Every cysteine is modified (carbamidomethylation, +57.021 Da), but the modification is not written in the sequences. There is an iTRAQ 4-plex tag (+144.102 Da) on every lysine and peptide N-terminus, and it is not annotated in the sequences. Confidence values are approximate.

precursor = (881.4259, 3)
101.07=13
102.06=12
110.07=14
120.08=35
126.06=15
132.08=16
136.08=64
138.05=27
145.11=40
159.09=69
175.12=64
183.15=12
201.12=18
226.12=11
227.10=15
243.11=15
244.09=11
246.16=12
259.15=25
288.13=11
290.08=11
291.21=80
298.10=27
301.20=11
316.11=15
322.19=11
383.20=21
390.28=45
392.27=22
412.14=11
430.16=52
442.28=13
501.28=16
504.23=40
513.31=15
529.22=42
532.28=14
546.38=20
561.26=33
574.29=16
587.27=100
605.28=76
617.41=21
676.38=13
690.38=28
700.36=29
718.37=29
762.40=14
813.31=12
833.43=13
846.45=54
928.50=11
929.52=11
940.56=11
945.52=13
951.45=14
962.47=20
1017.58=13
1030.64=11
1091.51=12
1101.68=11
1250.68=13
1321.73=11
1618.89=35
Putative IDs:
- IDQFNAEEEAYGWVPSVYPQR, probability 0.90
PTMs: only the fixed ones
Formula: C118[13C]3H172N29[15N]O37
Calculated monoisotopic mass: 2641.2571 Da
Error: -0.5 ppm
Bond coverage: 8 of 20
Protein: Dynein axonemal heavy chain 7 (Dnah7c, A0A087WR13)
Order not shown by the fragments: I1-Q3, F4-N5, E9-W13, P15-Q20
Annotated peaks:
101.07,Imm-Q
102.06,Imm-E
120.08,Imm-F
136.08,Imm-Y
145.11,whole tag
159.09,Imm-W
175.12,y1
383.20,y3-NH3
501.28,b3
762.40,b5
833.43,b6
846.45,y7
945.52,y8
962.47,b7
1091.51,b8

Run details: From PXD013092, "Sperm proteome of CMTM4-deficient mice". The biological material was derived from Mus musculus. Conditions of this sample: material: sperm; itraq mix: Cmtm4 knockout and wild type. The protein sample was treated with trypsin for digestion. Spectrometer: Q Exactive.